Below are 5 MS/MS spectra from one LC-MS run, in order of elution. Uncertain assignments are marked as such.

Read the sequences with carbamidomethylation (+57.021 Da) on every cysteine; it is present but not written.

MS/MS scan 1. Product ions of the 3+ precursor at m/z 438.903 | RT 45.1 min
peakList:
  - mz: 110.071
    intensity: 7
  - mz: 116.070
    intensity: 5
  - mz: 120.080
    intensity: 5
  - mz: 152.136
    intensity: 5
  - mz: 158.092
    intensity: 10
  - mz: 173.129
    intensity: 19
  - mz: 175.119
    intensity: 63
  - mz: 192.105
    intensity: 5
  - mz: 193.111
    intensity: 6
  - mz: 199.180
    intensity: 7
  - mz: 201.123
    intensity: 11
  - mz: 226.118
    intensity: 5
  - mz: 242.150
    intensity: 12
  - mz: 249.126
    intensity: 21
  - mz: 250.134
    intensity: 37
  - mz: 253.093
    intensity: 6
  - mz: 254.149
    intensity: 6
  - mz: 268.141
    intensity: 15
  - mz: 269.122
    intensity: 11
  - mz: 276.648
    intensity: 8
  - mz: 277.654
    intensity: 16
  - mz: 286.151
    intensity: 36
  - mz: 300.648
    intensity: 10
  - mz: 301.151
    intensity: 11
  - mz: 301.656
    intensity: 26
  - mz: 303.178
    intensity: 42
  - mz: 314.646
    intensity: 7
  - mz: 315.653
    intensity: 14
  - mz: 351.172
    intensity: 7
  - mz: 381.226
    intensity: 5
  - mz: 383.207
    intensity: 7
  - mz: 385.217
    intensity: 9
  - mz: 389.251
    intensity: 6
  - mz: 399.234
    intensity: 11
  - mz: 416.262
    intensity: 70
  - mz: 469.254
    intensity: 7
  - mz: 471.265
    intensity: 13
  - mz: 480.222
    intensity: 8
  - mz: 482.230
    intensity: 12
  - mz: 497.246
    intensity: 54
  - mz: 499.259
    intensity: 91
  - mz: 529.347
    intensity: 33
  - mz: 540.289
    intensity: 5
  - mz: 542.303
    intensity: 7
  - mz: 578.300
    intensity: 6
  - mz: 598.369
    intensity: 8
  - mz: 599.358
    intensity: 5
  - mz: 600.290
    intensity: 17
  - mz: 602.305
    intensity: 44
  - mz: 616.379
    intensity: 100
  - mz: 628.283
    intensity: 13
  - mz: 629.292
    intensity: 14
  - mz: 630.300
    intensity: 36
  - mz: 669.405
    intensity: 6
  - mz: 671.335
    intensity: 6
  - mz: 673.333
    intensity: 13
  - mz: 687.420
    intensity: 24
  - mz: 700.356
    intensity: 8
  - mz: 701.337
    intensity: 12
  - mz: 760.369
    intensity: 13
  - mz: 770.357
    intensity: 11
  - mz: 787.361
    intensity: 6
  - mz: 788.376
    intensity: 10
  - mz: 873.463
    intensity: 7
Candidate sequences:
  PRD[Methyl]NMASLIQR: 0.70
  PR[Methyl]DNMASLIQR: 0.15
Too few site-determining ions to place the modification firmly.
Source protein: 2-aminoethanethiol dioxygenase (Ado, Q6PDY2) | Taxon: Mus musculus | Precursor neutral mass: 1313.687 Da
Peak assignments under the best match:
158.092  y1-NH3+
173.129  int. SL-CO
175.119  y1+
192.105  b3++
201.123  int. SL
242.150  int. IQ
249.126  b4++
286.151  y2-NH3+
303.178  y2+
314.646  b5++
383.207  b3+
399.234  y3-NH3+
416.262  y3+
469.254  a4+
480.222  b4-NH3+
497.246  b4+
529.347  y4+
598.369  y5-H2O+
599.358  y5-NH3+
600.290  a5+
616.379  y5+
628.283  b5+
669.405  y6-H2O+
687.420  y6+

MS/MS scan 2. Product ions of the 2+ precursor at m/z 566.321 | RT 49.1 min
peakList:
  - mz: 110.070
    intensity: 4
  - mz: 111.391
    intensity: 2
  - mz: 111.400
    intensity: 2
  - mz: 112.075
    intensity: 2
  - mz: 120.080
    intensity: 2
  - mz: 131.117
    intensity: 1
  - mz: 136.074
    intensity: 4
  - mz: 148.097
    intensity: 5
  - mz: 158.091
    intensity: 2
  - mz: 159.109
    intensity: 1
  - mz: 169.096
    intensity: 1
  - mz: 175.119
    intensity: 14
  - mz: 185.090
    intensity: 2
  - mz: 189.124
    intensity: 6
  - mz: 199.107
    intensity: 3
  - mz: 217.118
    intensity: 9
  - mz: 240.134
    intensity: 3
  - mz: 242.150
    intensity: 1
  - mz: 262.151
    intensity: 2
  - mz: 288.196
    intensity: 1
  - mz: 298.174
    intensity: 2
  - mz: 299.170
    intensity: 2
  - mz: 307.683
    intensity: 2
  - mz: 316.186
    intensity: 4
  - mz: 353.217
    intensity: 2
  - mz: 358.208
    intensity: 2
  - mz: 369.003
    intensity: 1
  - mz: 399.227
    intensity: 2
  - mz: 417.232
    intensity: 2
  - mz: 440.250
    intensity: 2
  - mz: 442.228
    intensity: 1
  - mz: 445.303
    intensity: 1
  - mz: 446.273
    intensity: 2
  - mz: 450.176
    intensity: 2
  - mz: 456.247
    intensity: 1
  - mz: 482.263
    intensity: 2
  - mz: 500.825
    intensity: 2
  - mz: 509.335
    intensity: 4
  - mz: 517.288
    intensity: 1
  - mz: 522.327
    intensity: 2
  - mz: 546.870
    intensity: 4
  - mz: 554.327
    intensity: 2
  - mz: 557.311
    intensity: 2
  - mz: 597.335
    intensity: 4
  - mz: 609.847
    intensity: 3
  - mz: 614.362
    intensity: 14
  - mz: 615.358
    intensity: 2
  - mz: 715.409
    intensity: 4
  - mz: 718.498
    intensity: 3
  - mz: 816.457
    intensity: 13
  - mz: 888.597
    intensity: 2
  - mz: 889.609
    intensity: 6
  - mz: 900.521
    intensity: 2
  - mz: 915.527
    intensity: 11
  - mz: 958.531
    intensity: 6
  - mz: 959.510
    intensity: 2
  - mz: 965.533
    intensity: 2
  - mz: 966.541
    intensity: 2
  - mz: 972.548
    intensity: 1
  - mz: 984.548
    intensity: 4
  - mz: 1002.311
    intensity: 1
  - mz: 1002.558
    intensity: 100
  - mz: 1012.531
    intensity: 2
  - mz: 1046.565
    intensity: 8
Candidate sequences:
  [Dimethyl]-TSVTTPAALSR: 0.90
Modified residues: dimethylation on the N-terminus | Source protein: Treacle protein (Tcof1, O08784) | Taxon: Mus musculus | Precursor neutral mass: 1130.627 Da
Peak assignments:
158.091  y1-NH3+
169.096  int. PA
175.119  y1+
189.124  a2+
199.107  b2-H2O+
217.118  b2+
240.134  int. PAA
262.151  y2+
298.174  b3-H2O+
299.170  y6-NH3++
307.683  y6++
316.186  b3+
353.217  int. PAAL
358.208  y7++
399.227  b4-H2O+
417.232  b4+
440.250  int. PAALS
446.273  y4+
557.311  prec-H2O++
614.362  y6+
715.409  y7+
816.457  y8+
915.527  y9+
984.548  y10-H2O+
1002.558  y10+

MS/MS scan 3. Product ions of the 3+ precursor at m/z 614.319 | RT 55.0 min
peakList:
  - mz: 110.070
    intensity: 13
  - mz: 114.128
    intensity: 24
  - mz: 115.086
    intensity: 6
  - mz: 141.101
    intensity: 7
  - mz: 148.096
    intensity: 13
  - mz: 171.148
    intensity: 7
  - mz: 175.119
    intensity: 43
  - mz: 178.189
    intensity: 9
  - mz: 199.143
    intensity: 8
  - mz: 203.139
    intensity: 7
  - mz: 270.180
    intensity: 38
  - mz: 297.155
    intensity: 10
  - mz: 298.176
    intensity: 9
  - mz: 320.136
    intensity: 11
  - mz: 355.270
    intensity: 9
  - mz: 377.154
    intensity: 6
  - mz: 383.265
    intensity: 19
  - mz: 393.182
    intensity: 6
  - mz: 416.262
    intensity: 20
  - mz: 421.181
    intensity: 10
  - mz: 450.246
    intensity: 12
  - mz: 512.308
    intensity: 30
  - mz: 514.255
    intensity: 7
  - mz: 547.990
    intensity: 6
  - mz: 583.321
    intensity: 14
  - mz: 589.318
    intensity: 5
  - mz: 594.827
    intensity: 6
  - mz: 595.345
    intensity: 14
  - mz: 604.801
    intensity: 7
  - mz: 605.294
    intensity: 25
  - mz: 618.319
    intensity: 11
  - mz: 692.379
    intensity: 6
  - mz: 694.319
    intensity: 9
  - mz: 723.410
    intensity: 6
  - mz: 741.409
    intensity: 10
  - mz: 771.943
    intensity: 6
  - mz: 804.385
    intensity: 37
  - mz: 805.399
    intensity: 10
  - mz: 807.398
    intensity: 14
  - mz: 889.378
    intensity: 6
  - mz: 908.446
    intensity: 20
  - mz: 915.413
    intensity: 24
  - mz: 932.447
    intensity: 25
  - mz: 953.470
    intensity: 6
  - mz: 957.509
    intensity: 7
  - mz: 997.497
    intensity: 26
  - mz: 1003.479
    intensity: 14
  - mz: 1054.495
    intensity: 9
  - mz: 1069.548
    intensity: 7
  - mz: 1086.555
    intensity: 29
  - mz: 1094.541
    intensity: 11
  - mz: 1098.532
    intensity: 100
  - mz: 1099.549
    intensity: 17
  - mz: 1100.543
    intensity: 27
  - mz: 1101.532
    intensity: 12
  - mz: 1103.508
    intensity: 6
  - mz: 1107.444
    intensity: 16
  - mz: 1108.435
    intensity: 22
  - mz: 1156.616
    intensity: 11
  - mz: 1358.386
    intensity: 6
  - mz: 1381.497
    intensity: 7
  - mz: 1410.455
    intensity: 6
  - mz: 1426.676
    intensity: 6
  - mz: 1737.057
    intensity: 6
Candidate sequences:
  [Dimethyl]-AVAIETQPAQGESDAVAR: 0.90
Modified residues: dimethylation on the N-terminus | Source protein: Microtubule-associated protein 6 (Map6, Q7TSJ2) | Taxon: Mus musculus | Precursor neutral mass: 1839.935 Da
Peak assignments:
171.148  a2+
175.119  y1+
199.143  b2+
270.180  b3+
297.155  int. QPA
355.270  a4+
383.265  b4+
416.262  y4+
512.308  b5+
514.255  y5-NH3+
595.345  b6-H2O+
618.319  y6+
723.410  b7-H2O+
741.409  b7+
804.385  y8+
915.413  y9-NH3+
932.447  y9+
1003.479  y10+
1100.543  y11+

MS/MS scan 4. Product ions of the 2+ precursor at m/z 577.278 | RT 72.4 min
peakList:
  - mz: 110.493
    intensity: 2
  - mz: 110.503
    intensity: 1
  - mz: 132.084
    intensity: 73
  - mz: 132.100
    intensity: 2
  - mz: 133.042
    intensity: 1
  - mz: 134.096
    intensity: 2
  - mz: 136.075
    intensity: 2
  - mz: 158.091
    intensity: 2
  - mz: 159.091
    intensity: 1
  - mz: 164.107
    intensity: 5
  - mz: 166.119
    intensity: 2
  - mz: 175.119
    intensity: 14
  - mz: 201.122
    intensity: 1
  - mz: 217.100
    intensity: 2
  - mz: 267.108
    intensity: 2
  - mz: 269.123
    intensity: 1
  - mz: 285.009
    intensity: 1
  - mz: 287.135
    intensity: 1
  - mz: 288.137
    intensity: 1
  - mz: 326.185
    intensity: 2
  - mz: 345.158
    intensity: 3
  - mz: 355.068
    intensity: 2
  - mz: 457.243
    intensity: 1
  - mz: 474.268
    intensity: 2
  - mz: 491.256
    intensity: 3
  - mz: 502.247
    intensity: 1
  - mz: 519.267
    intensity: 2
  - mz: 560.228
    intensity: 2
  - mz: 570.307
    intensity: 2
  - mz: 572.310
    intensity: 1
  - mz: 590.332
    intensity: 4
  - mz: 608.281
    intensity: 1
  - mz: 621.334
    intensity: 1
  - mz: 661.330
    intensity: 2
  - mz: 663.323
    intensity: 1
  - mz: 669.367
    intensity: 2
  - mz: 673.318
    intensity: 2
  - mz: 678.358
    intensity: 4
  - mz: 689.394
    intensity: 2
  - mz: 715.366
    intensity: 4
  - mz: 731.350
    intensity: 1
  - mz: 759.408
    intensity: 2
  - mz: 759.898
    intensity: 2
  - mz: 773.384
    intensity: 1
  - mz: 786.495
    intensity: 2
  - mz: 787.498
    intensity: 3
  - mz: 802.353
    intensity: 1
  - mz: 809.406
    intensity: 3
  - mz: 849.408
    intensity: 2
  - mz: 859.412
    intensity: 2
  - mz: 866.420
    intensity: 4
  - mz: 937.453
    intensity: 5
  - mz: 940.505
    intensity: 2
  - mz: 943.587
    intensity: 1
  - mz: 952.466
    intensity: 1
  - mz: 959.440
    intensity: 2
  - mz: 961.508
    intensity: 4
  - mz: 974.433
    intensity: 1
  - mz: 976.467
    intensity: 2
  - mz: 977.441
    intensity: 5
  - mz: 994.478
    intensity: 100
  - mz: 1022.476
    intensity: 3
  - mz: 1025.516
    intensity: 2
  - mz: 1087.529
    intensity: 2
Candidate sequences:
  [Dimethyl]-MGAGMGFGLER: 0.90
Modified residues: dimethylation on the N-terminus | Source protein: Heterogeneous nuclear ribonucleoprotein M (Hnrnpm, Q9D0E1) | Taxon: Mus musculus | Precursor neutral mass: 1152.541 Da
Peak assignments:
132.084  a1+
158.091  y1-NH3+
175.119  y1+
217.100  b2+
287.135  y2-NH3+
288.137  b3+
345.158  b4+
457.243  y4-NH3+
474.268  y4+
621.334  y5+
661.330  y6-NH3+
678.358  y6+
809.406  y7+
866.420  y8+
937.453  y9+
976.467  y10-H2O+
977.441  y10-NH3+
994.478  y10+

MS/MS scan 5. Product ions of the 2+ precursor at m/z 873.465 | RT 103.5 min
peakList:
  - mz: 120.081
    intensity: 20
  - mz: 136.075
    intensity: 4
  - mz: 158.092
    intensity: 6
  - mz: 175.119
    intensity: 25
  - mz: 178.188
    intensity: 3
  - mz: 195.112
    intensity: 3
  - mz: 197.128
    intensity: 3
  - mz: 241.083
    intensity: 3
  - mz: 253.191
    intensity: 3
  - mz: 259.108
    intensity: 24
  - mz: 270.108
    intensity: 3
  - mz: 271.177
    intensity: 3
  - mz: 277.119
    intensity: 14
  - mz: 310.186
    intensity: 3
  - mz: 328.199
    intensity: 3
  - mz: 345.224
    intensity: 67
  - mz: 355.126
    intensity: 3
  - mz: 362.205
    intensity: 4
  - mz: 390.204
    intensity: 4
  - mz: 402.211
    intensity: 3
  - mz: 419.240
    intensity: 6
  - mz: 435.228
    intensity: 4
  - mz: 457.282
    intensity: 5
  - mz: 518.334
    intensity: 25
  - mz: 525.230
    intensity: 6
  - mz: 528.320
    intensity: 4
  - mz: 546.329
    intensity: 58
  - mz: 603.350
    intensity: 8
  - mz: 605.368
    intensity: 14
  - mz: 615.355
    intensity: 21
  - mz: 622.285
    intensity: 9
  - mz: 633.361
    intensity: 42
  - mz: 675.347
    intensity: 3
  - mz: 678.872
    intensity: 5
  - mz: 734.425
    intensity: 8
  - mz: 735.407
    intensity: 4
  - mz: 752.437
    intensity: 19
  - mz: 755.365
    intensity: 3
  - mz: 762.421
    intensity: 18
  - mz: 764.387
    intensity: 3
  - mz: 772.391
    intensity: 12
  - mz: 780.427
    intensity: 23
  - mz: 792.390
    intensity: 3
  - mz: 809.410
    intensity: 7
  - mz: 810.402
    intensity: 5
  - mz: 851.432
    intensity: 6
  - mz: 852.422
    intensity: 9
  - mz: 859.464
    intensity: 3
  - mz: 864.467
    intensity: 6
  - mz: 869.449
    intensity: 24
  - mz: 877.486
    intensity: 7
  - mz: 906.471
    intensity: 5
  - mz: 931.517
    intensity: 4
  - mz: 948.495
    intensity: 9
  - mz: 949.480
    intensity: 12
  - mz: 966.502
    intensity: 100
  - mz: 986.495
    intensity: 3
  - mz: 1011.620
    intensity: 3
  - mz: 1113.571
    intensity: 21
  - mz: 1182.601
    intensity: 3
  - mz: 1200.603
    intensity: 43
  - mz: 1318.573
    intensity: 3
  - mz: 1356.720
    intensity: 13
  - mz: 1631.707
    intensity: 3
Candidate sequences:
  SFLK[Butyryl]SFPPPGSADGLR: 0.85
  something unlisted: 0.15
Modified residues: butyrylation on K4 | Precursor neutral mass: 1744.915 Da
Peak assignments:
120.081  imm(F)
158.092  y1-NH3+
175.119  y1+
195.112  int. PP
271.177  y2-NH3+
328.199  y3-NH3+
345.224  y3+
435.228  y9++
518.334  a4+
525.230  int. PPGSAD
528.320  b4-H2O+
546.329  b4+
605.368  a5+
615.355  b5-H2O+
633.361  b5+
675.347  y7+
752.437  a6+
755.365  y8-NH3+
762.421  b6-H2O+
772.391  y8+
780.427  b6+
851.432  y9-H2O+
852.422  y9-NH3+
864.467  prec-H2O++
869.449  y9+
877.486  b7+
948.495  y10-H2O+
949.480  y10-NH3+
966.502  y10+
1113.571  y11+
1182.601  y12-H2O+
1200.603  y12+

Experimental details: Species sampled: Mus musculus. The proteins were cleaved with trypsin. Fragmentation was carried out by HCD, with LTQ Orbitrap as the instrument.